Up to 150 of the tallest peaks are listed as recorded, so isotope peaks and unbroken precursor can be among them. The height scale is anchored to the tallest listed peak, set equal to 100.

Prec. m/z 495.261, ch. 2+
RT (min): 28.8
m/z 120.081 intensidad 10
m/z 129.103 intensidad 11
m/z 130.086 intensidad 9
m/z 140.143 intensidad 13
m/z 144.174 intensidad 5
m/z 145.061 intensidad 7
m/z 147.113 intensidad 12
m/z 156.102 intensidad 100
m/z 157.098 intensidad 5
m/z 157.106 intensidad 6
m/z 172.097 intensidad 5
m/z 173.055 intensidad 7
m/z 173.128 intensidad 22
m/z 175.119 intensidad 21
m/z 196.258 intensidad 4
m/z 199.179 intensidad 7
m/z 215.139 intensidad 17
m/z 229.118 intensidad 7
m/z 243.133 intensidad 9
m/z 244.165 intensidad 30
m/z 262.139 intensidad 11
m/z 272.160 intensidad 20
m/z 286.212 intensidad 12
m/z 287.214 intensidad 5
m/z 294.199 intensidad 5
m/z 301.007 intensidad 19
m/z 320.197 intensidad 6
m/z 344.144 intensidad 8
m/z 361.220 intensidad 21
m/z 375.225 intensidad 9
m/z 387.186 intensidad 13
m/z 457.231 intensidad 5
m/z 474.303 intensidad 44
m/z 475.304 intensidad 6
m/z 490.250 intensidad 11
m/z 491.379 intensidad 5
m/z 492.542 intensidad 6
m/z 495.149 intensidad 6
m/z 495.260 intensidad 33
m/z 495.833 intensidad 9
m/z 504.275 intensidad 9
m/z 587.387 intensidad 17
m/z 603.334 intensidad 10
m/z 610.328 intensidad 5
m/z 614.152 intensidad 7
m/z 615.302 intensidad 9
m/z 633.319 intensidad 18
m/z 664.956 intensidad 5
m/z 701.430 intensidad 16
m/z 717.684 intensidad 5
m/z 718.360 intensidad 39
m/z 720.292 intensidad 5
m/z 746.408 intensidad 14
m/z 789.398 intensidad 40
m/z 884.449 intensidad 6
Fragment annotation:
ion	m/z
y(1)-H2O	129.103
y(1)-NH3	130.086
y(1)	147.113
a(1)	173.128
a(2)	244.165
y(2)	262.139
b(2)	272.160
internal DID	344.144
y(3)	375.225
b(3)	387.186
internal DIDL	457.231
y(4)	490.250
prec^2+	495.260
y(5)	603.334
b(5)	615.302
y(6)	718.360
y(7)	789.398
Top candidate: K[Lactyl]ADIDLDK, 90%
Modified residues: lactylation on K1 | Matched intensity: 38% | Cleavages seen: 7 of 7 | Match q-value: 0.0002 | Observed mass: 988.507 Da | Residues the ladder does not order: none

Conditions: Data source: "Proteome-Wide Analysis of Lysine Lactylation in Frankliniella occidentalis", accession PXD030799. Sample species: Frankliniella sp. BIOUG14947-G11. Recorded for this sample: material: whole insect; extract: anti-lactyllysine immunoaffinity enrichment. Enzymatic digestion was performed using trypsin. Mass spectrometer Q Exactive HF, fragmentation HCD.